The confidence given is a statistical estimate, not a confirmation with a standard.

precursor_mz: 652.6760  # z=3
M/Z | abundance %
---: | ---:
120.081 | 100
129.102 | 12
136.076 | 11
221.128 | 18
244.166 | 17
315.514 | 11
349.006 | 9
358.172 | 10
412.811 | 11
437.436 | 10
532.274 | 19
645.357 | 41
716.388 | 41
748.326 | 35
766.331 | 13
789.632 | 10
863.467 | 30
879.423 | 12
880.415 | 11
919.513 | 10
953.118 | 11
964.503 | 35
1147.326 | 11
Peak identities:
ion	m/z
y2	244.166
y5	532.274
y6	645.357
y7	716.388
y8	863.467
y9	964.503
b3	358.172
b7	766.331
b8	879.423
y1-H2O	129.102
b7-H2O	748.326
imm. F	120.081
imm. Y	136.076
Suggested sequence: PPYSYASLITFAINSSPK, 99%
Modified residues: none | Monoisotopic mass: 1955.0040 Da | Intensity explained: 77% | Precursor neutral mass: 1955.006 Da | Order taken from the database: P1-Y3, S4-S7, N14-S16, P17-K18

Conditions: The origin of the sample is Homo sapiens. Fragmentation used: HCD.